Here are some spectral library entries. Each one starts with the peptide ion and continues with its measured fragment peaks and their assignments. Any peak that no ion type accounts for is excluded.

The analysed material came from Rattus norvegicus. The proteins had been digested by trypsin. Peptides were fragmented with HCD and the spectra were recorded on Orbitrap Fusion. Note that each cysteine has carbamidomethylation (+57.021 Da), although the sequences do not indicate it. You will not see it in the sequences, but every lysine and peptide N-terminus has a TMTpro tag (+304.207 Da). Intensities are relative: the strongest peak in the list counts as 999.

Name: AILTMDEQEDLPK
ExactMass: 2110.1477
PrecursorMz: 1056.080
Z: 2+
masses: [258.108,305.214,348.256,376.251,451.320,461.340,489.335,548.372,574.424,602.419,643.445,661.456,685.455,703.467,776.483,816.496,834.505,905.525,949.533,1078.576,1162.626,1206.634,1335.676,1450.703,1563.784]
heights: [28,265,141,548,270,74,431,999,48,330,27,261,44,237,58,28,37,62,120,80,36,40,36,172,72]
ann: ["internal EQ","cleaved tag","a1","b1","y1","a2","b2","y2","a3","b3","y3-H2O","y3","b4-H2O","b4","y4","b5-H2O","b5","y5","b6","b7","y7","b8","b9","b10","b11"]
Estimated confidence: almost certain

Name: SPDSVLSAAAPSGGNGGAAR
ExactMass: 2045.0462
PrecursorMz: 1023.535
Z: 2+
masses: [175.119,305.214,364.252,392.247,604.325,691.359,762.432,790.426,826.380,843.406,903.510,914.442,985.480,990.542,1056.517,1132.618,1143.549,1203.652,1256.632,1442.733,1654.814]
heights: [227,387,236,999,280,227,124,250,127,560,112,146,238,140,152,115,303,109,268,469,226]
ann: ["y1","cleaved tag","a1","b1","b3","b4","a5","b5","y10-NH3","y10","b6","y11","y12","b7","y13","b9","y14","b10","y15","y17","y19"]
Estimated confidence: highly likely

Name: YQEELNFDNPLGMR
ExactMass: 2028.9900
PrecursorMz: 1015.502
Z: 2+
masses: [175.119,268.165,305.214,325.187,440.283,468.277,556.291,573.317,596.336,670.333,687.360,725.378,854.421,1063.497]
heights: [264,100,277,96,148,378,130,177,138,114,999,139,158,82]
ann: ["y1","internal PLG","cleaved tag","internal NPL","a1","b1","y5-NH3","y5","b2","y6-NH3","y6","b3","b4","y9"]
Estimated confidence: almost certain

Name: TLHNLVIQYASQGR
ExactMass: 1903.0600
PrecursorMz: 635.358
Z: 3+
masses: [136.076,175.119,242.150,252.109,305.214,328.706,385.728,406.262,442.269,447.231,491.351,491.804,518.268,519.346,656.405,681.331,792.365,809.389,922.473,1021.541]
heights: [39,74,45,42,60,545,999,140,250,41,39,41,77,393,70,131,46,107,230,103]
ann: ["immonium Y","y1","internal IQ","internal HN","cleaved tag","b3++","b4++","b1","b5++","y4","a2","b6++","y5","b2","b3","y6","y7-NH3","y7","y8","y9"]
Estimated confidence: almost certain

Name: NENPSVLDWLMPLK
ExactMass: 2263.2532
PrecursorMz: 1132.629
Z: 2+
masses: [159.092,305.214,391.262,415.199,419.257,451.320,512.271,520.304,548.299,564.403,634.347,661.456,662.342,759.394,792.497,818.433,828.417,846.426,905.580,917.501,927.484,945.495,1058.578,1091.659,1156.577,1173.605,1206.688,1359.684,1472.768]
heights: [98,167,45,44,206,557,87,56,209,58,117,999,512,70,316,35,86,186,103,99,77,174,120,48,41,310,40,104,69]
ann: ["immonium W","cleaved tag","a1","internal LDW","b1","y1","internal PSVLD","a2","b2","y2","a3","y3","b3","b4","y4","a5","b5-H2O","b5","y5","a6","b6-H2O","b6","b7","y6","b8-NH3","b8","y7","b9","b10"]
Estimated confidence: almost certain